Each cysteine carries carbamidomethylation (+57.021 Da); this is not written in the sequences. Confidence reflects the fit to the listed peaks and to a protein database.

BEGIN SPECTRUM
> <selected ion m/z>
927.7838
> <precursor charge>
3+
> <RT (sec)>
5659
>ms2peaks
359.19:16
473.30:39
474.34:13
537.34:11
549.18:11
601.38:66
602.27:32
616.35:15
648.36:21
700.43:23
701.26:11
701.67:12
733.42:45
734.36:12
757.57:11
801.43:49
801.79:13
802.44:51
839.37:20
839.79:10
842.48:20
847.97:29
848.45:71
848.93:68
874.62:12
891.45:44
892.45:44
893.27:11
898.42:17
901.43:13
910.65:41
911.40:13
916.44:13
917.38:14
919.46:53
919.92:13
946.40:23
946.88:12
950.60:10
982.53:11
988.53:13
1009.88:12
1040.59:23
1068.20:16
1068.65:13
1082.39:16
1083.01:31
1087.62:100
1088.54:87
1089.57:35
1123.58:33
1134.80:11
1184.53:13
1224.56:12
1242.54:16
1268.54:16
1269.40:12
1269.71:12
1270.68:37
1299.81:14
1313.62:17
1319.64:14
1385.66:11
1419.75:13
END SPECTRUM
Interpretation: VSAQYVDQPVPDCFTSSVTVQGGALR, probability 99%
Modified residues: only the fixed ones | Molecular formula: C120H189N33O41S | Calculated mass: 2780.3439 Da | Intensity explained: 38% | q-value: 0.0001 | Protein's organism: Prymnesium parvum | Observed mass: 2780.330 Da | Order taken from the database: V1-Y5, D12-V18, A24-R26
Ions assigned:
- y3, 359.19
- y5, 473.30
- y5 iso1, 474.34
- b5, 549.18
- y6, 601.38
- y6 iso1, 602.27
- b6, 648.36
- y7, 700.43
- y7 iso1, 701.26
- y8, 801.43
- y16^2, 847.97
- b8, 891.45
- y18^2, 946.40
- b9, 988.53
- y19^2, 1009.88
- b10, 1087.62
- b10 iso1, 1088.54
- b11, 1184.53

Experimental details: Organism(s): Prymnesium parvum. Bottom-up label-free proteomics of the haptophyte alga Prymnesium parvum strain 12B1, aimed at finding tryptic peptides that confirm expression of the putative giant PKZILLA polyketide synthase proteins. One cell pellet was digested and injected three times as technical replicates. Recorded for this sample: strain: 12B1; material: lyophilized cell pellet; extract: tryptic peptides (urea/SDS lysate). Protein digestion was performed with trypsin. The spectra come from Orbitrap Fusion, and fragmentation was by CID. Fragment masses are of low resolution, good to about 0.5 m/z.